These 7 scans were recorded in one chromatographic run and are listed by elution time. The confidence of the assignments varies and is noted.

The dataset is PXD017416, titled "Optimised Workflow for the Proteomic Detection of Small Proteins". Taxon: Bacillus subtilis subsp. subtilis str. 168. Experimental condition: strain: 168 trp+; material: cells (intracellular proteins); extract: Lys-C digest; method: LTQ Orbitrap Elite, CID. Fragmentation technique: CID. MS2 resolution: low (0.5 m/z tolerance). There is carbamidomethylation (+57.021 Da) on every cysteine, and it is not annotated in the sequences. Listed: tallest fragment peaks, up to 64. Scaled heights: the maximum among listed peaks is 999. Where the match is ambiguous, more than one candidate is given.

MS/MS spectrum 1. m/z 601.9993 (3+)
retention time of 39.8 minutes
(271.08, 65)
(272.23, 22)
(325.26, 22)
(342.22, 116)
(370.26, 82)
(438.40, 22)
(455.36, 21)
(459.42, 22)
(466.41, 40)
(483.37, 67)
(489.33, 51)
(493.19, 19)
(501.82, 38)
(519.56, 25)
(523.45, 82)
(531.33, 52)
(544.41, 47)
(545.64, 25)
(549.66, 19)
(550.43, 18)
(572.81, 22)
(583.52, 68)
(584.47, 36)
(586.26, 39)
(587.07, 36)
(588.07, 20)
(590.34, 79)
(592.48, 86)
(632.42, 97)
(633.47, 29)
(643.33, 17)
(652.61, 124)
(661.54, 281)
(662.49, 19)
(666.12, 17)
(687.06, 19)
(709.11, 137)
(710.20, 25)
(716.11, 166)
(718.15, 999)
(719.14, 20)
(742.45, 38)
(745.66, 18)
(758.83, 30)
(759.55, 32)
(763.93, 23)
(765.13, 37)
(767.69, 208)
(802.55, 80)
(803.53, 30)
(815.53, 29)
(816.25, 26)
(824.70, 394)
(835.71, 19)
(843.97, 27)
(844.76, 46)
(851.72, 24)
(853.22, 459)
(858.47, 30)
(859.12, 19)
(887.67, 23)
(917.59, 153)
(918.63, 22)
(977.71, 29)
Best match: VGNVIEFKN[Deamidated]GLTGVVEK, 98%
Molecular formula: C81H134N20O26
Share of listed intensity explained: 73%
Organism: Bacillus subtilis
Annotation: 531.33 = y5, 632.42 = y6, 802.55 = y8, 917.59 = y9, 459.42 = y9(2+), 523.45 = y10(2+), 661.54 = y12(2+), 718.15 = y13(2+), 767.69 = y14(2+), 824.70 = y15(2+), 853.22 = y16(2+), 370.26 = b4, 483.37 = b5, 759.55 = b7, 887.67 = b8, 501.82 = b9(2+), 765.13 = b15(2+), 652.61 = y12-18(2+), 709.11 = y13-18(2+), 742.45 = b7-17, 342.22 = a4, 455.36 = a5, 633.47 = y6+i, 803.53 = y8+i, 918.63 = y9+i

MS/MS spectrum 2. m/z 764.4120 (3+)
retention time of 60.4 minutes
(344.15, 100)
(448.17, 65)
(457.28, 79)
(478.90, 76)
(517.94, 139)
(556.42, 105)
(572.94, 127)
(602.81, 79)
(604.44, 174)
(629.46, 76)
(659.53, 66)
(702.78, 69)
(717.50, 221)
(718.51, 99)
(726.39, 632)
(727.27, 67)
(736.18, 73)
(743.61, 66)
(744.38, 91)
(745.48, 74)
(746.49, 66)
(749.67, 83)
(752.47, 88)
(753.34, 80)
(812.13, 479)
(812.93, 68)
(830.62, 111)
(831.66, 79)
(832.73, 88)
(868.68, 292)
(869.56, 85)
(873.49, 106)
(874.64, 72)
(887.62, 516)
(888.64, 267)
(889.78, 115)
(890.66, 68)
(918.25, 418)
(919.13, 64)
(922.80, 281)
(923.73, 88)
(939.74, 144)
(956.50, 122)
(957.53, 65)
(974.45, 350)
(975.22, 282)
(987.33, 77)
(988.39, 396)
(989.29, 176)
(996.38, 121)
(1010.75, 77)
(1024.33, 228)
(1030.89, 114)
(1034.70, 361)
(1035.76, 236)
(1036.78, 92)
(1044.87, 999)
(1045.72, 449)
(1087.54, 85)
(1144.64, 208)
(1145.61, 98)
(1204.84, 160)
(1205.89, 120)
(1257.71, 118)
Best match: not identified

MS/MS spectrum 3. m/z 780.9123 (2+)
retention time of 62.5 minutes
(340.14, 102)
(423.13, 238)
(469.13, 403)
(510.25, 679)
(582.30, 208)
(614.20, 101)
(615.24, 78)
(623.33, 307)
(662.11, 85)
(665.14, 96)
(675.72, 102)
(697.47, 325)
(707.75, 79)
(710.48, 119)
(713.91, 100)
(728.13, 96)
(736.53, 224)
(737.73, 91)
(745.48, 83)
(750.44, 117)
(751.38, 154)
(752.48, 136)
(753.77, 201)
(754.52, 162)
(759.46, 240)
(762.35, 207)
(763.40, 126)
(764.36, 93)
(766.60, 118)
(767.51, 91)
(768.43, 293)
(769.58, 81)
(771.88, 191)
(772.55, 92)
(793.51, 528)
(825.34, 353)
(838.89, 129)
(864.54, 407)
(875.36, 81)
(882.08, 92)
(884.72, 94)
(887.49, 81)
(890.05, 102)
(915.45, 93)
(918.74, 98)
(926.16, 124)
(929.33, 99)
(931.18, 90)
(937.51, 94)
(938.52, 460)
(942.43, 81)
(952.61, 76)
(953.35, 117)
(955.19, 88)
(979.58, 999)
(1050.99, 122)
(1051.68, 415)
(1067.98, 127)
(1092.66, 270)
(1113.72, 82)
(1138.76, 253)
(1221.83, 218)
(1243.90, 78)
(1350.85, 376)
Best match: [Delta:H(2)C(2)]-ALEEIDAGLLSFEK, 85%
Share of listed intensity explained: 63%
Organism: Bacillus subtilis
Annotation: 423.13 = y3, 510.25 = y4, 623.33 = y5, 736.53 = y6, 793.51 = y7, 864.54 = y8, 979.58 = y9, 1092.66 = y10, 1221.83 = y11, 1350.85 = y12, 340.14 = b3, 469.13 = b4, 582.30 = b5, 697.47 = b6, 768.43 = b7, 825.34 = b8, 938.52 = b9, 1051.68 = b10, 1138.76 = b11, 750.44 = b7-18, 771.88 = prec-18(2+), 737.73 = y6+i, 769.58 = b7+i

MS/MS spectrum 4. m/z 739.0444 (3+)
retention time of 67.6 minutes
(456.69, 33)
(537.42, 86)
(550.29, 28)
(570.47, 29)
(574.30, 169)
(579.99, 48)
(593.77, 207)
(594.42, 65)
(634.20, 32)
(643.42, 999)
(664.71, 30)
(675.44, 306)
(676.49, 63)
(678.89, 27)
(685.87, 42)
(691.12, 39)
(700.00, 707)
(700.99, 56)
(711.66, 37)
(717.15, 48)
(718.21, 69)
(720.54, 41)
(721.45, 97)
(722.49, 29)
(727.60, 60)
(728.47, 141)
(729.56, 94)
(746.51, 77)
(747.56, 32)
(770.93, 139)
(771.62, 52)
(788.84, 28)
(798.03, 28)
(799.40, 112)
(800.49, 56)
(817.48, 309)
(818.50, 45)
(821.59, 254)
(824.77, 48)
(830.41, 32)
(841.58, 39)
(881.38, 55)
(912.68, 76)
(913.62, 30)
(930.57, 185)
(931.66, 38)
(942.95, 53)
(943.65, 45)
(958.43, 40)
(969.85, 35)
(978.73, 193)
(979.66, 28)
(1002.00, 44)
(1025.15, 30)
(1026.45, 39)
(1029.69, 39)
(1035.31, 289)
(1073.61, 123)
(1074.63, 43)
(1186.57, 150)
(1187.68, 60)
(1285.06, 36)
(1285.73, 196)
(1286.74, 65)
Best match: PEDIDM[Oxidation]LQDLVLAATNEALK, 99%
Molecular formula: C95H159N23O35S
Share of listed intensity explained: 77%
Organism: Bacillus subtilis
Termini: one end was not made by the enzyme
Annotation: 574.30 = y5, 675.44 = y6, 746.51 = y7, 817.48 = y8, 930.57 = y9, 1029.69 = y10, 830.41 = b7, 958.43 = b8, 1073.61 = b9, 537.42 = b9(2+), 1186.57 = b10, 593.77 = b10(2+), 1285.73 = b11, 643.42 = b11(2+), 700.00 = b12(2+), 770.93 = b14(2+), 821.59 = b15(2+), 942.95 = b17(2+), 978.73 = b18(2+), 1035.31 = b19(2+), 728.47 = y7-18, 799.40 = y8-18, 676.49 = y6+i, 747.56 = y7+i, 818.50 = y8+i, 931.66 = y9+i, 1074.63 = b9+i, 1187.68 = b10+i, 1286.74 = b11+i

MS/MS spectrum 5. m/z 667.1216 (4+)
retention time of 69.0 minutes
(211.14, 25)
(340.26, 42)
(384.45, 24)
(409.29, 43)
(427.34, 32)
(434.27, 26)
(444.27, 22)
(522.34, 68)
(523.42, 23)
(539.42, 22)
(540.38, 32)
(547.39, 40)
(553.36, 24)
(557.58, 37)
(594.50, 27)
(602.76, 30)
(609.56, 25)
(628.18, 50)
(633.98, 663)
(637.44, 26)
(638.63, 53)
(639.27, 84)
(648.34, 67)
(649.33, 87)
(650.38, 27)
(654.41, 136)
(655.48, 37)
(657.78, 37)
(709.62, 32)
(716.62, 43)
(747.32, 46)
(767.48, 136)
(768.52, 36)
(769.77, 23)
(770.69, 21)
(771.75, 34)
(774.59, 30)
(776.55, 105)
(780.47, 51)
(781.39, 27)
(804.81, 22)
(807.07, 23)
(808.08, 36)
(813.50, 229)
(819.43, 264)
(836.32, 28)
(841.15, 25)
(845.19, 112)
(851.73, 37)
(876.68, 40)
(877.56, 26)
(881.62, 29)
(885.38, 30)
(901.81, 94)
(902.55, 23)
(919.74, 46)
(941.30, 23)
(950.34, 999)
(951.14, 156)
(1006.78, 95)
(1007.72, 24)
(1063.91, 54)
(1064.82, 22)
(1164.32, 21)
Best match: [Delta:H(2)C(2)]-LAESLNLPLEQIMHMPQHILLAK, 85%
Share of listed intensity explained: 68%
Organism: Bacillus subtilis
Annotation: 444.27 = y4, 557.58 = y5, 919.74 = y8, 716.62 = y12(2+), 780.47 = y13(2+), 845.19 = y14(2+), 901.81 = y15(2+), 950.34 = y16(2+), 633.98 = y16(3+), 1006.78 = y17(2+), 776.55 = y20(3+), 819.43 = y21(3+), 211.14 = b2, 340.26 = b3, 654.41 = b6, 767.48 = b7, 409.29 = b4-18, 522.34 = b5-18, 813.50 = y21-18(3+) or y21-17(3+), 523.42 = b5-18+i, 655.48 = b6+i, 768.52 = b7+i

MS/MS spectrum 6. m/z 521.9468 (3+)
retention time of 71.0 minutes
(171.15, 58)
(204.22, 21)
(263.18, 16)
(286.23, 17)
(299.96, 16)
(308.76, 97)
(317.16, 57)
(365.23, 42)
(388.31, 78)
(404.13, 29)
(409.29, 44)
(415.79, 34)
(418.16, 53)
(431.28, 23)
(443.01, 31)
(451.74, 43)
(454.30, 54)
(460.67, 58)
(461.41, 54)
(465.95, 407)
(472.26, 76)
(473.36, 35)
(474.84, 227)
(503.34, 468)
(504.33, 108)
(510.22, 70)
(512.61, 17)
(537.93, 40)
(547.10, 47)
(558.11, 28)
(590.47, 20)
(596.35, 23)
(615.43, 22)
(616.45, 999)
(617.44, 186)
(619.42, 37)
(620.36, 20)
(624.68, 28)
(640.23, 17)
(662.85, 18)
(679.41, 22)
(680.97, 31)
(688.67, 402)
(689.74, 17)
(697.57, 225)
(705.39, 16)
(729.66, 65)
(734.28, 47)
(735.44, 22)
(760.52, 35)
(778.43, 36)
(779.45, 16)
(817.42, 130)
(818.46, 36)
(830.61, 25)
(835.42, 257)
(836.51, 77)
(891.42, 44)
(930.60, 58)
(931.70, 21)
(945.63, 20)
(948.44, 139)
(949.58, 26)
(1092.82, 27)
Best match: no reliable match

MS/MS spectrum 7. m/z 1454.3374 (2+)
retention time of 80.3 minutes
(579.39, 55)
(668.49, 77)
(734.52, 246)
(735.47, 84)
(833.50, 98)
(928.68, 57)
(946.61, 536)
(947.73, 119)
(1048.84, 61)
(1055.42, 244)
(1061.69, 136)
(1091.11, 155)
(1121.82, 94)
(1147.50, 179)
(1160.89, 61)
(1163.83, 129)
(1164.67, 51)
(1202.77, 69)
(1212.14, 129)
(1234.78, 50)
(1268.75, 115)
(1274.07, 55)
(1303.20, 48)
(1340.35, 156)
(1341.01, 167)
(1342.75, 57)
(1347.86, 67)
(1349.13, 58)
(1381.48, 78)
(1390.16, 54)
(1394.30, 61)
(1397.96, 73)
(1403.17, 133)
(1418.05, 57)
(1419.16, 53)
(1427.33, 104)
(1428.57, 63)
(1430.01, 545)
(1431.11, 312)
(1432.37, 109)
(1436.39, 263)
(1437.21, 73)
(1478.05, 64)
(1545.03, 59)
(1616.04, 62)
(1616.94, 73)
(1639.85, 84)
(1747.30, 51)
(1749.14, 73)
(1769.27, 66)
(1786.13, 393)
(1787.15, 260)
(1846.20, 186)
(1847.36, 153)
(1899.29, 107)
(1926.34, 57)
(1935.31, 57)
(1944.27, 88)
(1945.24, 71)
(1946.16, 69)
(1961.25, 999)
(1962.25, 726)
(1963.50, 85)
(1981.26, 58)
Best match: LNGSIELAPLIGLADRIVDIVSTGQTLK isolated at M+1, 98%
Molecular formula: C129H224N34O41
Share of listed intensity explained: 70%
Organism: Bacillus subtilis
Annotation: 734.52 = y7, 833.50 = y8, 946.61 = y9, 1061.69 = y10, 1430.01 = y13, 1545.03 = y14, 1786.13 = y17, 1899.29 = y18, 1055.42 = y20(2+), 1091.11 = y21(2+), 1147.50 = y22(2+), 1212.14 = y23(2+), 1340.35 = y26(2+), 1121.82 = b11, 1478.05 = b15, 1747.30 = b17, 1846.20 = b18, 1961.25 = b19, 928.68 = y9-18, 1202.77 = y23-18(2+), 1616.94 = b16-17, 1944.27 = b19-17, 735.47 = y7+i, 947.73 = y9+i, 1431.11 = y13+i, 1787.15 = y17+i, 1847.36 = b18+i, 1945.24 = b19-17+i, 1962.25 = b19+i